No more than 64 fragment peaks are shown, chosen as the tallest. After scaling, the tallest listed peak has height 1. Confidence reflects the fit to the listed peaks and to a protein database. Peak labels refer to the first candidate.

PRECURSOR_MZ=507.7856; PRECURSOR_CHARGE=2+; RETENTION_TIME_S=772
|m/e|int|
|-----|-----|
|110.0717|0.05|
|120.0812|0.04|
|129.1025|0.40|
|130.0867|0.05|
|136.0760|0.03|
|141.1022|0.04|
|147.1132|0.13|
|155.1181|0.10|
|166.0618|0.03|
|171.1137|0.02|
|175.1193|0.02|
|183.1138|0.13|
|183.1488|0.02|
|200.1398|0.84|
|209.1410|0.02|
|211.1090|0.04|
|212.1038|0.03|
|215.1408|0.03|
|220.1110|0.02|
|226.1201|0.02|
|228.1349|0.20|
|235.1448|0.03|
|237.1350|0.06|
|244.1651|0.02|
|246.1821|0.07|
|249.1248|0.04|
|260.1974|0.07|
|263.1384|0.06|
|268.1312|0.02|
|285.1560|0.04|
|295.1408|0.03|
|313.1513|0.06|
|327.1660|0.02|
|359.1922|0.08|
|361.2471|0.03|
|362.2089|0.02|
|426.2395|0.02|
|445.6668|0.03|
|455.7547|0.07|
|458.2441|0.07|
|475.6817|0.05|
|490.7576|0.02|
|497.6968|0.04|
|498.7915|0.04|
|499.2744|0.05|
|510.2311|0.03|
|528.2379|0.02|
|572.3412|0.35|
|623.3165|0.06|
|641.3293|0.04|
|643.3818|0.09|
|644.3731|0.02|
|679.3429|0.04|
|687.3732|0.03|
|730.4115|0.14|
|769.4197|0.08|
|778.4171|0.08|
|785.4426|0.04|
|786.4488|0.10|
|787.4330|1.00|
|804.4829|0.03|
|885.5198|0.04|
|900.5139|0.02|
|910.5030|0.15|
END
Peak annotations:
mz,ion
147.1132,y1
260.1974,y2
361.2471,y3
572.3412,y5
643.3818,y6
730.4115,y7
787.4330,y8
900.5139,y9
228.1349,b2
285.1560,b3
129.1025,y1-H2O
130.0867,y1-NH3
769.4197,y8-H2O
211.1090,b2-NH3
268.1312,b3-NH3
200.1398,a2
499.2744,prec-NH3^2
171.1137,internal LG
212.1038,internal PN
215.1408,internal TI
295.1408,internal PNT-H2O
313.1513,internal PNT
Ranking:
#1 NLGSAPNTIK (confidence 99%)
Modifications: none
Matched intensity: 66%
Bond coverage: 8 of 9
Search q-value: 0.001
Taxon: Methanococcus maripaludis
Measured neutral mass: 1013.557 Da
Specificity: one end was not made by the enzyme
Stretches of unproven order: P6-N7

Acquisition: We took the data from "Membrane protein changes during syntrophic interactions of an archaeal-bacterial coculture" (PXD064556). The study covers Nitratidesulfovibrio vulgaris str. Hildenborough and Methanococcus maripaludis S2. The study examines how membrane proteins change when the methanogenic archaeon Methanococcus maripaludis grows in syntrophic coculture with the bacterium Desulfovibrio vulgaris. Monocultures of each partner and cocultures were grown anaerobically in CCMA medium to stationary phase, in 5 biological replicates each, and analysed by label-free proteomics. Sample details: treatment: monoculture; material: whole cells; medium: CCMA medium, anaerobic, 37 °C; time: stationary phase. Protein cleavage by trypsin. Which instrument and fragmentation? Orbitrap Exploris 480 and HCD.